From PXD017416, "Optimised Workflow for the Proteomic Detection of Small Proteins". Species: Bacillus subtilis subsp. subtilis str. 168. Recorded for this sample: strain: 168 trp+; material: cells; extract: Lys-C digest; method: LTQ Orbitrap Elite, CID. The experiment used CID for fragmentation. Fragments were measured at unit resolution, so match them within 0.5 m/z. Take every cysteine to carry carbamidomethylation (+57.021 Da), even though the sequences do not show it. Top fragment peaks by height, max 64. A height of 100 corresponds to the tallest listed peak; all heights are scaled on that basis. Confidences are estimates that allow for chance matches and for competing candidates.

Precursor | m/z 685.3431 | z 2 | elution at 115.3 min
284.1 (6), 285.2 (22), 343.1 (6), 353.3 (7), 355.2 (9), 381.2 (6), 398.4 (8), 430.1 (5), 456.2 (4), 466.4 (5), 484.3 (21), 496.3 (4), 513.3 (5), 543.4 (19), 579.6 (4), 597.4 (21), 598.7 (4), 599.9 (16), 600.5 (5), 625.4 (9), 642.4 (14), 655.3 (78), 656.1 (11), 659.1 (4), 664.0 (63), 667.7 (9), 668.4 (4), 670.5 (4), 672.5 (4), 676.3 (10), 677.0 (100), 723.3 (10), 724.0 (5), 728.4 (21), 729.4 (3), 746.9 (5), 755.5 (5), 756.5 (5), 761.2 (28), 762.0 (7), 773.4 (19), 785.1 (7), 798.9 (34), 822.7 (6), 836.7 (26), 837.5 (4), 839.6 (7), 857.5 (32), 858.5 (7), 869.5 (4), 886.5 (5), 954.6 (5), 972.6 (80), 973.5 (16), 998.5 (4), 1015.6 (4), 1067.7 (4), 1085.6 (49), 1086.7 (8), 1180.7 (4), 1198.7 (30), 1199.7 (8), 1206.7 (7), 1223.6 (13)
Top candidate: (+43.01)-QILDEMLEAHK (very likely)
Modified residues: carbamylation on the N-terminus
Monoisotopic mass: 1368.6708 Da
Mass error: +0.7 ppm
Intensity explained: 51%
Bond coverage: 10 of 10
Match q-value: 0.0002
Protein: Probable 6-phospho-beta-glucosidase (licH, P46320)
Organism: Bacillus subtilis
Peak labels: 284.1: y2, 355.2: y3, 484.3: y4, 597.4: y5, 728.4: y6, 857.5: y7, 972.6: y8, 1085.6: y9, 543.4: y9++, 1198.7: y10, 599.9: y10++, 285.2: b2, 398.4: b3, 513.3: b4, 642.4: b5, 773.4: b6, 886.5: b7, 1015.6: b8, 1223.6: b10, 466.4: y4-H2O, 954.6: y8-H2O, 1067.7: y9-H2O, 1180.7: y10-H2O, 381.2: b3-NH3, 496.3: b4-NH3, 625.4: b5-NH3, 869.5: b7-NH3, 998.5: b8-NH3, 1206.7: b10-NH3, 676.3: p-H2O++, 729.4: y6 iso1, 973.5: y8 iso1, 1086.7: y9 iso1, 1199.7: y10 iso1